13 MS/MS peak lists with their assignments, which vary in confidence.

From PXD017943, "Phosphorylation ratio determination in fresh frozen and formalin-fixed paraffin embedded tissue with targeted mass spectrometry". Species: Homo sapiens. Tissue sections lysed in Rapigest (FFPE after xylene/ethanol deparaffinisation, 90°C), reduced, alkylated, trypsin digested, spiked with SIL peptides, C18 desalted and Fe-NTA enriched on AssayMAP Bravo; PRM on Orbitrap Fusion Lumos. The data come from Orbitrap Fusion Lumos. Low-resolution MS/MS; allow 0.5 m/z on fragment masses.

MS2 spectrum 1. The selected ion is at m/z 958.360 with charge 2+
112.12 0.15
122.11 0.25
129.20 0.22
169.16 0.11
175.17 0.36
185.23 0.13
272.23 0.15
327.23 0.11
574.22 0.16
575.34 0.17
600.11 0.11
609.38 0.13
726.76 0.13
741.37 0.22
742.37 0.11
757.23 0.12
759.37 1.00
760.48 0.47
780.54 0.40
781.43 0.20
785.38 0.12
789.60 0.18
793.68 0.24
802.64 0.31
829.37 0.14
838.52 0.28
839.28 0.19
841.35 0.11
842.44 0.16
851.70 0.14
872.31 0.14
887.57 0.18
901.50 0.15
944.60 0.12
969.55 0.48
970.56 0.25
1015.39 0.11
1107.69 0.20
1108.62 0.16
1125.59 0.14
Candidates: no confident match

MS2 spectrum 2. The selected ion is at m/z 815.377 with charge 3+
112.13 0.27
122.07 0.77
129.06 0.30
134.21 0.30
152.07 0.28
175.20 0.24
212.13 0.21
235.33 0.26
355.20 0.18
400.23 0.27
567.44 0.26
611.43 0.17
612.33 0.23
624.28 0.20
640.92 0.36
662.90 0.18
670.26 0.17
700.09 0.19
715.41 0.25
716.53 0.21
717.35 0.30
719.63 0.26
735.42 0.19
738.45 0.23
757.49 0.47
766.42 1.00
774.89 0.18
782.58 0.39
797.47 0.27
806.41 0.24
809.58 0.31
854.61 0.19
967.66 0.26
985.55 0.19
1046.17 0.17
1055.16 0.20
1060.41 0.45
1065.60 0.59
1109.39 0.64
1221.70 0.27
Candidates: unknown

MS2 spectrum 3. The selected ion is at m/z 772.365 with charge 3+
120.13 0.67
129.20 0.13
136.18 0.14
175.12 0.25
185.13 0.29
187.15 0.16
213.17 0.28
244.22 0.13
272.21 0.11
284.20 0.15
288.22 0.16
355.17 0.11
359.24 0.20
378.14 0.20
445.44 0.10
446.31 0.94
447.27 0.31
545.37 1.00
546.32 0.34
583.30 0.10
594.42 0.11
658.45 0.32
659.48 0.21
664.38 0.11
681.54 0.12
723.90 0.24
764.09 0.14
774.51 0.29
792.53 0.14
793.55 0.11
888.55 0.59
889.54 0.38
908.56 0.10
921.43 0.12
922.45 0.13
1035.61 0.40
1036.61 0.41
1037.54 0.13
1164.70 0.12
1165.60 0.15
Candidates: {"VLAAGSS[+79.9663]LEEGGEFDDLVSALR": 0.50, "VLAAGS[+79.9663]SLEEGGEFDDLVSALR": 0.45}
From protein: Disheveled-associated activator of morphogenesis 2 (DAAM2, Q86T65)
Location: 1010-1031
Peaks accounted for, taking the likeliest candidate: 175.12 y1 | 288.22 y2 | 359.24 y3 | 446.31 y4 | 545.37 y5 | 658.45 y6 | 888.55 y8 | 1035.61 y9 | 1164.70 y10 | 213.17 b2 | 284.20 b3 | 355.17 b4 | 908.56 b9 | 185.13 a2 | 120.13 imm. F | 447.27 y4 iso1 | 546.32 y5 iso1 | 889.54 y8 iso1

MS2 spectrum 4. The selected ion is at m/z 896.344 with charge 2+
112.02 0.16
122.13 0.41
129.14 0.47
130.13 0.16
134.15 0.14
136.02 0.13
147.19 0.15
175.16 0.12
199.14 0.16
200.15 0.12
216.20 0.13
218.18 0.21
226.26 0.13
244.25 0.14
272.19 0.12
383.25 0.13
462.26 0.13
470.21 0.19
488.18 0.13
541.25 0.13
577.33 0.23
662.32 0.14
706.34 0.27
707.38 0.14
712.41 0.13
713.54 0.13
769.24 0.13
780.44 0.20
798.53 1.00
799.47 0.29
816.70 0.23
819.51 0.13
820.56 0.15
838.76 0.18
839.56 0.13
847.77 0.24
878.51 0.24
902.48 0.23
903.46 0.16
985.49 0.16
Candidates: unidentified

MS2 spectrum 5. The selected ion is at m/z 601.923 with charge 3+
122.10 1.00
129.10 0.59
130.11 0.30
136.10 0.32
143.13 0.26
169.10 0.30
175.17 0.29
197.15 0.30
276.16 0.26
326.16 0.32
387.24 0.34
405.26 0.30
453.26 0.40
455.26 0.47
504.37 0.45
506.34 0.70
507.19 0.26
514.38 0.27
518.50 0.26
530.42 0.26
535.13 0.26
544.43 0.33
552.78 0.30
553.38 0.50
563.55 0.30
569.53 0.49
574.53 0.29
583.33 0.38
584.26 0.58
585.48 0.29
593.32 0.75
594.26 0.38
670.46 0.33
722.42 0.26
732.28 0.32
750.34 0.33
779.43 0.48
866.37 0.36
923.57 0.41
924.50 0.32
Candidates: {"THSTSSS[+79.9663]LGSGESPFSR": 0.40, "THSTSS[+79.9663]SLGSGESPFSR": 0.15, "THSTS[+79.9663]SSLGSGESPFSR": 0.15, "THST[+79.9663]SSSLGSGESPFSR": 0.10}
Peaks accounted for, taking the likeliest candidate: 175.17 y1 | 506.34 y4 | 593.32 y5 | 722.42 y6 | 779.43 y7 | 866.37 y8 | 923.57 y9 | 518.50 y10^2+ | 326.16 b3 | 514.38 b5 | 583.33 b6-H2O | 569.53 prec-H3PO4^3+ | 507.19 y4 iso1 | 594.26 y5 iso1

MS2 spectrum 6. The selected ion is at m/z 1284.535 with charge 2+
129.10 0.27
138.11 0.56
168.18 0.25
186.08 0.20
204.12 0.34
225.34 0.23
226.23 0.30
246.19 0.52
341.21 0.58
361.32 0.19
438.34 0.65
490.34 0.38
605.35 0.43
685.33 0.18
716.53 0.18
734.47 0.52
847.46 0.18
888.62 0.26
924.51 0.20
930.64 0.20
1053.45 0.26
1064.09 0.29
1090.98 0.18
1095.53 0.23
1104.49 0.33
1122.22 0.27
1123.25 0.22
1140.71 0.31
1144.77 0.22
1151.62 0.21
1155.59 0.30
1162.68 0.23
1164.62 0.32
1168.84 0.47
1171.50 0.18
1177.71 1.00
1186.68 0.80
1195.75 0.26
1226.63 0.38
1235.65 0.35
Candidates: {"KPDGVKES[+79.9663]TESS[+79.9663]NTTIEDEDVK": 0.15, "KPDGVKES[+79.9663]TESSNT[+79.9663]TIEDEDVK": 0.10, "KPDGVKES[+79.9663]TES[+79.9663]SNTTIEDEDVK": 0.10, "KPDGVKESTES[+79.9663]S[+79.9663]NTTIEDEDVK": 0.10}
Peaks accounted for, taking the likeliest candidate: 246.19 y2 | 361.32 y3 | 490.34 y4 | 605.35 y5 | 734.47 y6 | 847.46 y7 | 226.23 b2 | 341.21 b3 | 1151.62 b10 | 1104.49 b19^2+ | 129.10 y1-H2O | 924.51 b9-H3PO4 | 1053.45 b10-H3PO4 | 1140.71 b11-H3PO4 | 1162.68 b21-H3PO4^2+ | 1235.65 prec-H3PO4^2+

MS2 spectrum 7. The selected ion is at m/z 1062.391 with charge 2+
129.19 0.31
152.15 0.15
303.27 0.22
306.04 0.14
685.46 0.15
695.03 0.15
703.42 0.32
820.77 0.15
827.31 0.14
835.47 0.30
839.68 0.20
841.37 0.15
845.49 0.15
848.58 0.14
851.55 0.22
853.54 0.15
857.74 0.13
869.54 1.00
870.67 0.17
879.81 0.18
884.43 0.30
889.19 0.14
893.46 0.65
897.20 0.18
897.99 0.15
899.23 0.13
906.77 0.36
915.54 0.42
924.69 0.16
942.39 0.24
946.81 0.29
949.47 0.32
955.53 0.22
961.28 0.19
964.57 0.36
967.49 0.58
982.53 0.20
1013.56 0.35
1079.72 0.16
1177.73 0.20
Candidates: {"TS[+79.9663]S[+79.9663]KESS[+79.9663]PIPS[+79.9663]PTSDRK": 0.20, "T[+79.9663]S[+79.9663]SKESS[+79.9663]PIPS[+79.9663]PTSDRK": 0.10, "T[+79.9663]SS[+79.9663]KESS[+79.9663]PIPS[+79.9663]PTSDRK": 0.10, "TS[+79.9663]SKES[+79.9663]S[+79.9663]PIPS[+79.9663]PTSDRK": 0.10}
Peaks accounted for, taking the likeliest candidate: 303.27 y2 | 703.42 y6 | 967.49 y8 | 1177.73 y10 | 129.19 y1-H2O | 685.46 y6-H2O | 869.54 y8-H3PO4 | 982.53 y9-H3PO4 | 1079.72 y10-H3PO4 | 1013.56 prec-H3PO4^2+ | 870.67 y8-H3PO4 iso1

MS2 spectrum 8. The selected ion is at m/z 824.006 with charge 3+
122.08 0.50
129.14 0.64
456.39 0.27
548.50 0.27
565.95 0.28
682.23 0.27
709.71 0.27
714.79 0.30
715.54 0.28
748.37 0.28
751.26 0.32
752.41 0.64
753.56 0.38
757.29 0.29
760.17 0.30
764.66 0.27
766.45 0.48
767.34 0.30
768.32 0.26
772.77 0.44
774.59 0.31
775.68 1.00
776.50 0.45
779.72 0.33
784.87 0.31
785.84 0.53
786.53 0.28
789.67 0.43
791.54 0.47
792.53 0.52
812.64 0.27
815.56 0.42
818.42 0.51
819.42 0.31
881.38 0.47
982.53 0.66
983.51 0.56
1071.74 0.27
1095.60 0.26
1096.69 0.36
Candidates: no confident match

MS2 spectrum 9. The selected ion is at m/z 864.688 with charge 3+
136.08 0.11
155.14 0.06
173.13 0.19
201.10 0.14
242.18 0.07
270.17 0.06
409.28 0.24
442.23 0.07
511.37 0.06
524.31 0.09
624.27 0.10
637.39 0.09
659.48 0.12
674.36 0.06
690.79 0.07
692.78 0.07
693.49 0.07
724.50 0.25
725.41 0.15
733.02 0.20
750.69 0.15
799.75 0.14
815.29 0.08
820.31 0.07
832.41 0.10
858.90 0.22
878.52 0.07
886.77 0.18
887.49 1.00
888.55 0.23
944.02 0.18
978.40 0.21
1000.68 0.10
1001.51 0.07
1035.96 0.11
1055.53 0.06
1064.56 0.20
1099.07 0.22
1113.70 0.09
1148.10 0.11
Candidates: {"AES[+79.9663]GDS[+79.9663]LGSEDRDLLYSIDAYR": 0.85, "AESGDS[+79.9663]LGS[+79.9663]EDRDLLYSIDAYR": 0.10}
Formula: C102H160N28O47P2
Calculated mass: 2591.0466 Da
From protein: Anillin (ANLN, Q9NQW6)
Location: 656-677
Peaks accounted for, taking the likeliest candidate: 409.28 y3 | 524.31 y4 | 637.39 y5 | 724.50 y6 | 887.49 y7 | 1000.68 y8 | 1113.70 y9 | 692.78 y11^2+ | 750.69 y12^2+ | 815.29 y13^2+ | 201.10 b2 | 820.31 b7 | 978.40 b17^2+ | 270.17 b3-H3PO4 | 442.23 b5-H3PO4 | 173.13 a2 | 832.41 prec-H3PO4^3+ | 136.08 imm. Y | 725.41 y6 iso1 | 888.55 y7 iso1 | 1001.51 y8 iso1

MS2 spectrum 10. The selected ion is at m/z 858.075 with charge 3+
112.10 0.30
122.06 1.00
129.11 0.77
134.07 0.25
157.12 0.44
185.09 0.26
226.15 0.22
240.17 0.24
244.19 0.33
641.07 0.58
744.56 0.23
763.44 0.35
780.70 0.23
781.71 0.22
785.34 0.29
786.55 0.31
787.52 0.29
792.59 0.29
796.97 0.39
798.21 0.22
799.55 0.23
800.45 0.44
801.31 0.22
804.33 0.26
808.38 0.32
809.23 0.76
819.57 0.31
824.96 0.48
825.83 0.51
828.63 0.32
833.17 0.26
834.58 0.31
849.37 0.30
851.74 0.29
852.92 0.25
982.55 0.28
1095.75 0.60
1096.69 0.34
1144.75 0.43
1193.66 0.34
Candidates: no peptide assigned

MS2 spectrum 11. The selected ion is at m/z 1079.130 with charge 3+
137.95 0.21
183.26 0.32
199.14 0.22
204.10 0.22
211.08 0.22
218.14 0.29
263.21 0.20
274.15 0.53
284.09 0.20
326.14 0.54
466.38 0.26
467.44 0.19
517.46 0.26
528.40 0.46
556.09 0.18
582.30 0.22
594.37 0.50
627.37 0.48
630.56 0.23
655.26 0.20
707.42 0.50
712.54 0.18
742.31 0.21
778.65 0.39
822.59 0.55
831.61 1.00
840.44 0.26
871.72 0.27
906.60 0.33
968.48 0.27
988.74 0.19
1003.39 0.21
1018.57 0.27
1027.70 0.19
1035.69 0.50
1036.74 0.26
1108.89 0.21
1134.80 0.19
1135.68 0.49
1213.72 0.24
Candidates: unidentified

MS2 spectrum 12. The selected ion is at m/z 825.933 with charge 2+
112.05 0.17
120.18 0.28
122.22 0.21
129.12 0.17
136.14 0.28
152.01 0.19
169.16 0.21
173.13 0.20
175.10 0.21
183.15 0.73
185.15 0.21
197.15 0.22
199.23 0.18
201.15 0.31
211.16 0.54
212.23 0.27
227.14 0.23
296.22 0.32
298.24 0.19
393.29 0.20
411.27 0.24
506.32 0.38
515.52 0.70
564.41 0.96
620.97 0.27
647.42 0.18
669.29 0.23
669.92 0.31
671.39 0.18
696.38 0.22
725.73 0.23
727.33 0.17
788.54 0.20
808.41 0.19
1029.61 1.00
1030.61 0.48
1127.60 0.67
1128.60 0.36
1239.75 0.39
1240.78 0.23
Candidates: {"ISLPLPNFSS[+79.9663]LNLR": 0.60, "ISLPLPNFS[+79.9663]SLNLR": 0.40}
From protein: Vimentin (VIM, P08670)
Location: 411-424
Peaks accounted for, taking the likeliest candidate: 175.10 y1 | 515.52 y4 | 1127.60 y9 | 564.41 y9^2+ | 620.97 y10^2+ | 669.29 y11^2+ | 201.15 b2 | 411.27 b4 | 671.39 y6-H3PO4 | 1029.61 y9-H3PO4 | 1239.75 y11-H3PO4 | 183.15 b2-H2O | 296.22 b3-H2O | 393.29 b4-H2O | 506.32 b5-H2O | 173.13 a2 | 120.18 imm. F | 1128.60 y9 iso1

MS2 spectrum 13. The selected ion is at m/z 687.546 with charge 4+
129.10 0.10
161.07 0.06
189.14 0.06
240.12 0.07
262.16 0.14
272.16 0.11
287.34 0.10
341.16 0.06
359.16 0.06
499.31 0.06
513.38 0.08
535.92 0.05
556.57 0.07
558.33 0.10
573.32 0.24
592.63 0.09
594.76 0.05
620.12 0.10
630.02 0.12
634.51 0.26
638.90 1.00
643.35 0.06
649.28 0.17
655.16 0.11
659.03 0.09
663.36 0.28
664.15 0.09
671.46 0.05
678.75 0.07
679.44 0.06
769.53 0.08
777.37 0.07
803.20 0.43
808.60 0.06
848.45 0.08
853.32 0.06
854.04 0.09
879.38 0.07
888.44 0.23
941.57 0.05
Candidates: no peptide assigned